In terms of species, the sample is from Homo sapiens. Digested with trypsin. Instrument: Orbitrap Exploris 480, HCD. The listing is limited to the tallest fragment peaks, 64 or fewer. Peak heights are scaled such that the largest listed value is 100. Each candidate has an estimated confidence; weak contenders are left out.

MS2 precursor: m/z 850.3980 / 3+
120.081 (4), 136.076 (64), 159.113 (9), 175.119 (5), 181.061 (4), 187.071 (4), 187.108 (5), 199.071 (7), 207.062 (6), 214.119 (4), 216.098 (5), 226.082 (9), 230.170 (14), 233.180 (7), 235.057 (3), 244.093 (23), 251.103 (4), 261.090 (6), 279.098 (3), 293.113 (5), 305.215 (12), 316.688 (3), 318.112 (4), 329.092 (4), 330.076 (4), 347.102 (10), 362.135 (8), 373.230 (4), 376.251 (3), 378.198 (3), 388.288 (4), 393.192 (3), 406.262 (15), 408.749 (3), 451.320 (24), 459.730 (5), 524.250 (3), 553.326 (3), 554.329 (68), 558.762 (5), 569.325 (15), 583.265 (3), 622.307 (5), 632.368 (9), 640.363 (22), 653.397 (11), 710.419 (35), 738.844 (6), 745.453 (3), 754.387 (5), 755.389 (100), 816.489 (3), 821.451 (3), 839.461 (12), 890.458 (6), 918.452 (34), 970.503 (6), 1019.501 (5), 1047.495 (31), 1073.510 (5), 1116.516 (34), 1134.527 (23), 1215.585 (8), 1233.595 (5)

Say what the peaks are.
451.320: y1
554.329: y2
653.397: y3
710.419: y4
839.461: y5
970.503: y6
1073.510: y7
406.262: b1
569.325: b2
640.363: b3
755.389: b4
918.452: b5
1047.495: b6
1134.527: b7
1233.595: b8
821.451: y5-H2O
1116.516: b7-H2O
1215.585: b8-H2O
890.458: a5
1019.501: a6
159.113: int(SV-CO)
187.071: int(AD)
187.108: int(SV)
207.062: int(CM-CO)
214.119: int(VN)
216.098: int(NE-CO)
226.082: int(NE-H2O)
235.057: int(CM)
244.093: int(NE)
251.103: int(DY-CO)
261.090: int(ME)
279.098: int(DY)
293.113: int(YE)
318.112: int(MEG)
329.092: int(NEC-H2O)
347.102: int(NEC)
136.076: immonium Y
305.215: tag ion

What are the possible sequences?
[TMTpro]-TYADYESVNECMEGVCK[TMTpro]
Probability: 0.99
Lower-ranked matches: none

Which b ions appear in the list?
b1, b2, b3, b4, b5, b6, b7 and b8.

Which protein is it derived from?
Enhancer of rudimentary homolog (ERH, P84090), residues 18 to 34.

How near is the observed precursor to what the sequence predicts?
The mass error is -2.3 ppm, as the calculated m/z is 850.4000.